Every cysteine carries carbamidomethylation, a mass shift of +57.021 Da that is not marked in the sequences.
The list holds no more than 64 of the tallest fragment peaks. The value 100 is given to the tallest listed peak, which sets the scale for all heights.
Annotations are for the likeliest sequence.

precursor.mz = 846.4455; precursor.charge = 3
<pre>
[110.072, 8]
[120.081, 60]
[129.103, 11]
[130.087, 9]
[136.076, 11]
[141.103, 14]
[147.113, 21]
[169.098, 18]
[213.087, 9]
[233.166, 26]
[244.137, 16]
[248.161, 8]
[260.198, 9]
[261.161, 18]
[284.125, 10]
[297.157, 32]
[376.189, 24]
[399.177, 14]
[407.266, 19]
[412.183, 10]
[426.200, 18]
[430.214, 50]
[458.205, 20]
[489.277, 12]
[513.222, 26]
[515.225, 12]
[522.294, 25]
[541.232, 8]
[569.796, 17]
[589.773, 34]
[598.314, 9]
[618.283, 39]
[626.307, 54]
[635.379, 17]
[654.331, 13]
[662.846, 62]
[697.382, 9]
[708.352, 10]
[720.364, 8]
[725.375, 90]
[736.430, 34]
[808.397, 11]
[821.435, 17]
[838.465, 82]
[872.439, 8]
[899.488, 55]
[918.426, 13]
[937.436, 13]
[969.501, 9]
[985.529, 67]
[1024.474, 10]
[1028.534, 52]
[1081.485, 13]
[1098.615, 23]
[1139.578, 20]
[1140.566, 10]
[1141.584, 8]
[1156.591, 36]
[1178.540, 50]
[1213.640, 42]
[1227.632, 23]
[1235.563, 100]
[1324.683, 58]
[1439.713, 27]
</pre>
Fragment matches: 147.113 y1, 260.198 y2, 407.266 y3, 522.294 y4, 635.379 y5, 736.430 y6, 899.488 y7, 1028.534 y8, 1156.591 y9, 1227.632 y10, 1324.683 y11, 662.846 y11²⁺, 1439.713 y12, 720.364 y12²⁺, 399.177 b3, 513.222 b4, 626.307 b5, 725.375 b6, 838.465 b7, 985.529 b8, 1098.615 b9, 1213.640 b10, 129.103 y1-H2O, 130.087 y1-NH3, 569.796 y9-H2O²⁺, 654.331 y11-NH3²⁺, 708.352 b6-NH3, 821.435 b7-NH3, 598.314 b10-H2O²⁺, 697.382 a6, 141.103 PA-CO internal, 169.098 PA internal, 213.087 DP internal, 233.166 LF-CO internal, 261.161 LF internal, 284.125 DPA internal, 297.157 PAQ internal, 376.189 FID internal, 412.183 DPAQ internal, 426.200 PAQE internal, 110.072 imm H, 120.081 imm F, 136.076 imm Y
Leading candidate: NFHNLVLFIDPAQEYTLDFIK
How sure: almost certain
Mods: none
Chemical formula: C121H177N27O33
Theoretical neutral mass: 2536.3002 Da
Precursor mass error: +5.7 ppm
Intensity explained: 72%
Backbone bonds with an ion: 18 of 20
Species: Homo sapiens
Observed mass: 2536.315 Da
Order taken from the database: N1-H3

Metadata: The sample was obtained from Homo sapiens. Proteins were cut into peptides with trypsin. Acquired with HCD fragmentation.